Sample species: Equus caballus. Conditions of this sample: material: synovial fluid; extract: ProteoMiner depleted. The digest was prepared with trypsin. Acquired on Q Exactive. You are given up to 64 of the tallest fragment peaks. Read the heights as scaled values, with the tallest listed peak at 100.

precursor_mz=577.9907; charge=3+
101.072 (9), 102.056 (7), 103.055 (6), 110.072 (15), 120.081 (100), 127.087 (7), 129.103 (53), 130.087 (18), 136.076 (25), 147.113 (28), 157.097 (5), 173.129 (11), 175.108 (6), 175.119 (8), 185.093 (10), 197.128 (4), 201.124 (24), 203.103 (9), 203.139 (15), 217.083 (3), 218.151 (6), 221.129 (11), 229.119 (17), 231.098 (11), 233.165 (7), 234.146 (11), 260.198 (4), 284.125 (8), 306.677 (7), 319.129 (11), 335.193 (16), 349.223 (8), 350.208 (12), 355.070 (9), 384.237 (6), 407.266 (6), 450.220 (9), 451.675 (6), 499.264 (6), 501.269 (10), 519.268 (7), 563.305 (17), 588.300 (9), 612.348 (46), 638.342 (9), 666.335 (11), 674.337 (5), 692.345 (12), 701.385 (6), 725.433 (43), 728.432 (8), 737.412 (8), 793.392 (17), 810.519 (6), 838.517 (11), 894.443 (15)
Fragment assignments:
* 102.06 = Imm-E
* 129.10 = y1-H2O
* 130.09 = y1-NH3
* 147.11 = y1
* 234.15 = y2
* 306.68 = b5++
* 335.19 = y3
* 384.24 = b3
* 450.22 = y4
* 499.26 = internal-NRLD
* 563.31 = y5
* 612.35 = b5
* 674.34 = y6-H2O
* 692.35 = y6
* 725.43 = b6
* 793.39 = y7
* 810.52 = a7
* 838.52 = b7
* 894.44 = y8
Best match: INRLDLLTTELDTSK (confidence 0.99)
Chemical formula: C74H130N20O27 | Monoisotopic mass: 1730.9414 Da | Share of listed intensity explained: 43% | Cleavages seen: 11 of 14 | Source protein: Caspase-8 (CASP8, A0A5F5PSR6)